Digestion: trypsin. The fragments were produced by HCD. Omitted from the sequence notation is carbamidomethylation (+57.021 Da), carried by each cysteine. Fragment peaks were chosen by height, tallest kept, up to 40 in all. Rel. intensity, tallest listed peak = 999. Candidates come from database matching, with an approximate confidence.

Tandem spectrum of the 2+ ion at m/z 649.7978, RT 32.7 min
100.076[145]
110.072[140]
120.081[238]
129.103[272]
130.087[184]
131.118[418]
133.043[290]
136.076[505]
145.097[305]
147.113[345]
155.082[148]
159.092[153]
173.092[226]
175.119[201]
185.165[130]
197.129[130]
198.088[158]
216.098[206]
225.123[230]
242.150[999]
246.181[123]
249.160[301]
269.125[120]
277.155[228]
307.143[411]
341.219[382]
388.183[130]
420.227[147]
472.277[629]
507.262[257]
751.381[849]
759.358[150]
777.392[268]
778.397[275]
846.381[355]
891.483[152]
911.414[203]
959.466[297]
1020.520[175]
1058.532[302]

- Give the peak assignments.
  147.113 is y1 | 307.143 is y2 | 420.227 is y3 | 507.262 is y4 | 751.381 is y6 | 911.414 is y7 | 173.092 is b2 | 388.183 is b4 | 129.103 is y1-H2O | 130.087 is y1-NH3 | 155.082 is b2-H2O | 269.125 is b3-H2O | 145.097 is a2 | 120.081 is imm F | 133.043 is imm C(cam)

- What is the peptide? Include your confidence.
  ATNTCPFSLCK (99%)
Probable co-eluting peptide: LQVLSGDDPEVK/2 at m/z 650.34, with 242.150 is b2 | 246.181 is y2 | 341.219 is b3 | 472.277 is y4 | 759.358 is y7 | 846.381 is y8 | 959.466 is y9 | 1058.532 is y10